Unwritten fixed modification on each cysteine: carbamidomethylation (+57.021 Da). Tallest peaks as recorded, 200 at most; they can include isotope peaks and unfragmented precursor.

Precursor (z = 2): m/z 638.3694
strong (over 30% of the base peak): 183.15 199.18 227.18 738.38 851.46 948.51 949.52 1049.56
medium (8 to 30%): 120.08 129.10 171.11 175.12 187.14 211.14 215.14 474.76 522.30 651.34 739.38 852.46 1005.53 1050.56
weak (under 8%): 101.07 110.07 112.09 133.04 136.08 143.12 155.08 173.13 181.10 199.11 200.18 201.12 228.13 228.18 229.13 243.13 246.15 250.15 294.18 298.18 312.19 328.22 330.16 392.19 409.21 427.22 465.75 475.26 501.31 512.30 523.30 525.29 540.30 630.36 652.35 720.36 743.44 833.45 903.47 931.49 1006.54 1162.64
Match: not identified
Neutral mass: 1274.724 Da

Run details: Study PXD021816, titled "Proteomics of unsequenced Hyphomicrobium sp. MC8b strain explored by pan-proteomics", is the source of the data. Sample organism: Hyphomicrobium sp. MC8b. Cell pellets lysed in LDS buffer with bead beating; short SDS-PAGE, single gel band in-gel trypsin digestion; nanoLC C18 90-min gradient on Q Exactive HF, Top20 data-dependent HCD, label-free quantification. Conditions of this sample: strain: MC8b; material: cells; medium: mineral minimal medium; time: exponential phase; genome: PRJEB40967. The digest was prepared with trypsin. The instrument in this experiment was Q Exactive HF.